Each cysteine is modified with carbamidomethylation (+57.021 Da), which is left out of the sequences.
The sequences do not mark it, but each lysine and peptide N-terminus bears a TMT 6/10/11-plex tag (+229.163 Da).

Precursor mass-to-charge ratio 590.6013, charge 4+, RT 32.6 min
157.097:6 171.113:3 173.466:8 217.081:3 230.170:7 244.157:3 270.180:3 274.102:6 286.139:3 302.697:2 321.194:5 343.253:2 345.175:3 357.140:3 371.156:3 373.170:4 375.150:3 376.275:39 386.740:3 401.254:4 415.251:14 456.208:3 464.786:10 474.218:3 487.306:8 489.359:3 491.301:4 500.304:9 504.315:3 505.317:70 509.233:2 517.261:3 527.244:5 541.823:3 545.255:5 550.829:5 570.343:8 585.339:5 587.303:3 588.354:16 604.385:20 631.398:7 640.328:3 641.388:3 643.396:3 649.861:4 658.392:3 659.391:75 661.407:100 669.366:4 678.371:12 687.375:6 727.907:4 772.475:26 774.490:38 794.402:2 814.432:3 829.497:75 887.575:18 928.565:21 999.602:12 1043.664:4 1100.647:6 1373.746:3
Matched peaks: 157.097 -> internal GV; 171.113 -> internal IG; 217.081 -> internal SE; 230.170 -> whole tag; 244.157 -> y2-H2O^2; 270.180 -> internal IGV; 274.102 -> internal SEG; 286.139 -> internal EGV; 302.697 -> y3^2; 343.253 -> b1; 373.170 -> internal SEGV; 375.150 -> internal TSEG; 376.275 -> y1; 487.306 -> b3; 505.317 -> y2; 570.343 -> b4-H2O; 588.354 -> b4; 604.385 -> y3; 631.398 -> a5; 643.396 -> y4-H2O; 659.391 -> b5; 661.407 -> y4; 772.475 -> b6; 774.490 -> y5; 829.497 -> b7; 887.575 -> y6; 928.565 -> b8; 999.602 -> b9; 1043.664 -> y8; 1100.647 -> b10; 1373.746 -> b13
Possible identities:
* LGSTAIGVATSEGVILGVEK	high
Modifications: only the fixed ones
Formula: C99[13C]8H185N23[15N]2O33
Monoisotopic mass: 2358.3776 Da
Error: -0.6 ppm
Taxon: Chaetomium thermophilum
Neutral mass: 2358.376 Da
Stretches of unproven order: G2-S3, S11-E12

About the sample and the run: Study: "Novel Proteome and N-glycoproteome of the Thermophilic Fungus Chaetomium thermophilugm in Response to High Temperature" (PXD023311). Sample: Thermochaetoides thermophila. Sample conditions: strain: CGMCC 3.17990; material: mycelium; medium: CCM medium; time: 3 days growth; temperature: 30, 50 and 55 °C mixed in one TMT set; fraction: 9. Proteins were cut into peptides with trypsin. Acquisition: HCD on Q Exactive Plus.